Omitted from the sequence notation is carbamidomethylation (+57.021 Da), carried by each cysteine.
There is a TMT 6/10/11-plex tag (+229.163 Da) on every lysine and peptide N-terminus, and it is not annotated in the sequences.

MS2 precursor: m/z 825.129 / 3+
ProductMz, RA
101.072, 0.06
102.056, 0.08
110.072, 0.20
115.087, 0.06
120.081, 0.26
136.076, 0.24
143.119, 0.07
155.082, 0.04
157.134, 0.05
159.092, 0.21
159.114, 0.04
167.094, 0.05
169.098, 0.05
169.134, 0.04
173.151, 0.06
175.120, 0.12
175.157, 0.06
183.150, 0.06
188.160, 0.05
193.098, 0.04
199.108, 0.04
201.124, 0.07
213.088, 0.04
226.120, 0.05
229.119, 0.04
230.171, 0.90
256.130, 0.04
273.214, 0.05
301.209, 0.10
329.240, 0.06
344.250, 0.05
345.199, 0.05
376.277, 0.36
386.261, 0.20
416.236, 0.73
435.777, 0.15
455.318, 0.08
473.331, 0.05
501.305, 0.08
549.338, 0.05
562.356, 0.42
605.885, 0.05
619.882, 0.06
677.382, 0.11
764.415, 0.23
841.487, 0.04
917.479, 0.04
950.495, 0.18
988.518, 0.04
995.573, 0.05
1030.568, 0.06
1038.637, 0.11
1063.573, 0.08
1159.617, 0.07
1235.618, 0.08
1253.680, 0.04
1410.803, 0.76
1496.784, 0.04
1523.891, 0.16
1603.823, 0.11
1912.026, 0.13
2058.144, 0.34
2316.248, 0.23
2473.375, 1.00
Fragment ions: 376.277 (y1 +K), 562.356 (y2 +W), 677.382 (y3 +D), 764.415 (y4 +S), 950.495 (y5 +W), 1063.573 (y6 +I), 1235.618 (y8 +GD), 1603.823 (y12), 2058.144 (y14 +PK), 301.209 (b1 +A), 416.236 (b2 +D), 435.777 (b4++ +PK), 1038.637 (b6 +PA), 619.882 (b8++ +SL), 1410.803 (b10 +GD), 1523.891 (b11 +I), 1912.026 (b14 +WSD), 273.214 (a1), 2473.375 (p), 169.098 (int(PA)), 201.124 (int(SL)), 213.088 (int(DP)), 229.119 (int(DI)), 256.130 (int(PAS)), 455.318 (int(PK)), 159.092 (imm. W), 230.171 (tag ion)
Best candidate: ADPKPASLGDIWSDWK (confidence 99%)
Modifications: only the fixed ones | Formula: C106[13C]12H180N23[15N]3O31 | Matched intensity: 69% | Protein match: Hypothetical lipoprotein (H16_B2304, Q0JYT8) | Location: 48-63 | Neutral mass: 2472.365 Da | Cleavage: one end was not made by the enzyme

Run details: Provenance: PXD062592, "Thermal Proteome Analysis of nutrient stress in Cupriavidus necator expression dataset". Sample species: Cupriavidus necator H16. The digest was prepared with trypsin. Spectra were acquired on Q Exactive. These are deconvoluted peaks, so an ion of higher charge, the precursor included, can appear at its 1+ m/z.